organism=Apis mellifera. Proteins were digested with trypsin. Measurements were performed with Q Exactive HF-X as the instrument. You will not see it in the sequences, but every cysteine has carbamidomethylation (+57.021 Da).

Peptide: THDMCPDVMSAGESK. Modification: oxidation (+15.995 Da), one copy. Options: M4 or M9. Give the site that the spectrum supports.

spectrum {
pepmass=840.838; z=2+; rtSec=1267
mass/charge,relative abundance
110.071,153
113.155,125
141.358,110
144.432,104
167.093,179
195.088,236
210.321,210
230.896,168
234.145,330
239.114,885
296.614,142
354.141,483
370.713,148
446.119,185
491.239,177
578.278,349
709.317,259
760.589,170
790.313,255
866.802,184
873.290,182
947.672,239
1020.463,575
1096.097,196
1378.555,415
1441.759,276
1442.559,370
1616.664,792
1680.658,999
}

The modification is located at M4, i.e. THDM[Oxidation]CPDVMSAGESK. Evidence: y7 at 709.317, b7 at 873.290 and y10 at 1020.463. Fits M4. Does not fit M9.

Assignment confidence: 99%
Peak assignments: 110.071 (Imm-H), 234.145 (y2), 239.114 (b2), 354.141 (b3), 578.278 (y6), 709.317 (y7), 790.313 (y14++), 873.290 (b7), 1020.463 (y10), 1378.555 (y13-CH4SO), 1442.559 (y13), 1680.658 (parent)